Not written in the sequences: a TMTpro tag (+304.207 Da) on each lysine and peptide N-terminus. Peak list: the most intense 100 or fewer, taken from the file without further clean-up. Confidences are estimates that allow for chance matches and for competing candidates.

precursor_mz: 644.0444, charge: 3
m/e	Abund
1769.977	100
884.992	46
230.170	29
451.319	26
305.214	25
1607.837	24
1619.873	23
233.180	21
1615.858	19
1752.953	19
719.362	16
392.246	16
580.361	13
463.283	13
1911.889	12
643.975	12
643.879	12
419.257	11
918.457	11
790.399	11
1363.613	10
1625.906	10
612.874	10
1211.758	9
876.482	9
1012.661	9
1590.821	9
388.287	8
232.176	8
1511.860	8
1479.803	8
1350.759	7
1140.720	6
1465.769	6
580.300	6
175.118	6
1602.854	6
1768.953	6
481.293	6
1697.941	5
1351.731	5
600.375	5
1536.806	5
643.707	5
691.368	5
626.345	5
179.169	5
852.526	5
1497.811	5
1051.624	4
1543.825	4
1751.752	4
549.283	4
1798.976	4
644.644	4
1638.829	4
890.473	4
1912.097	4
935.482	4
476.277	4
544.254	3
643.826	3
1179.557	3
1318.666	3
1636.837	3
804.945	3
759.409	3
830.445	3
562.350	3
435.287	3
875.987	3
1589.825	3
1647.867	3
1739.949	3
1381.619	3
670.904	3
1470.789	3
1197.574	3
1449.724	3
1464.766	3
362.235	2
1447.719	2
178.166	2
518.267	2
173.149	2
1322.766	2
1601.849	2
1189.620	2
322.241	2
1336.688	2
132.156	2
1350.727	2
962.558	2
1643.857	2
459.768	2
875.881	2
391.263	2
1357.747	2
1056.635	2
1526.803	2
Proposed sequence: NGNEAQKEK
P(correct): 99%
Modified residues: only the fixed ones; Elemental formula: C64[13C]21H143N17[15N]6O26; Precursor error: +0.6 ppm; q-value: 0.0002; Source protein: Isovaleryl-CoA dehydrogenase, mitochondrial (Ivd, Q9JHI5); Protein positions: 141-149; Precursor neutral mass: 1929.111 Da; Stretches of unproven order: none
Fragment matches: 451.32 y1; 580.36 y2; 1012.66 y3; 1140.72 y4; 1211.76 y5; 670.90 y6^2+; 1511.86 y8; 419.26 b1; 476.28 b2; 719.36 b4; 790.40 b5; 918.46 b6; 1350.76 b7; 1479.80 b8; 562.35 y2-H2O; 391.26 a1; 691.37 a4; 1322.77 a7; 305.21 tag ion

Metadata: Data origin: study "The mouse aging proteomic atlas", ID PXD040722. Sample from Mus musculus. Conditions of this sample: strain: C57BL/6J; genotype: wild type; mixed in run: ages 6, 15, 24 and 30 months. Protein digestion was performed with trypsin. MS used: Orbitrap Fusion Lumos.